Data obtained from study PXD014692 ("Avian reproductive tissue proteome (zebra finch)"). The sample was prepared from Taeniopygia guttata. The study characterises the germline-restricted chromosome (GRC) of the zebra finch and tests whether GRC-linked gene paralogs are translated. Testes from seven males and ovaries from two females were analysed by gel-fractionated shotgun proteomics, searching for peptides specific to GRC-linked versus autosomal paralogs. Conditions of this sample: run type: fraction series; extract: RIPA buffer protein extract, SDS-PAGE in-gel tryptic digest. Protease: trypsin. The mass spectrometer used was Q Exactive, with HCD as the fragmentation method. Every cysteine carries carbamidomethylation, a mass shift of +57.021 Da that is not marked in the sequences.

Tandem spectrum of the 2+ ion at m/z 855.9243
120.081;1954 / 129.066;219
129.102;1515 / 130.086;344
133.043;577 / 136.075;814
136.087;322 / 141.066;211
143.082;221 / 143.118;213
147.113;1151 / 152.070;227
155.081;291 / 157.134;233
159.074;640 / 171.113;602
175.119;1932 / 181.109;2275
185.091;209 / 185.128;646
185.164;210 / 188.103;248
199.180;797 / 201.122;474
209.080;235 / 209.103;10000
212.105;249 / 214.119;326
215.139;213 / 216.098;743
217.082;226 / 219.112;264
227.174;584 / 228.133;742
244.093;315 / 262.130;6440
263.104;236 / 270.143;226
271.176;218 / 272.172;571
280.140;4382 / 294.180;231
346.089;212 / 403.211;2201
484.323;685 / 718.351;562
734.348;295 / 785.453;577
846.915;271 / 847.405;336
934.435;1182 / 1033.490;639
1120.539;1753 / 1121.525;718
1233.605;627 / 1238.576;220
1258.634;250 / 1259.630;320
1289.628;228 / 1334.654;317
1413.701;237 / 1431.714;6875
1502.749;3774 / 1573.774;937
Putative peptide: HAAPTLSVSELSDMPR
Confidence in the match: 0.99
Formula: C72H119N21O25S
Explained intensity: 71%
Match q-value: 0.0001
Source protein: Thymopoietin (TMPO, A0A674HP53)
Location: 292-307
Residues the ladder does not order: L11-D13
Identified fragments: int AA (143.08) | y1 (175.12) | a2 (181.11) | int LS (201.12) | b2 (209.10) | int TL (215.14) | int SE (217.08) | b3-H2O (262.13) | int APT (270.14) | y2 (272.17) | b3 (280.14) | y3 (403.21) | y6 (718.35) | precursor-H2O 2+ (846.92) | y7 (847.41) | y8 (934.44) | y9 (1033.49) | y10 (1120.54) | y11 (1233.61) | y12 (1334.65) | y13-H2O (1413.70) | y13 (1431.71) | y14 (1502.75) | y15 (1573.77)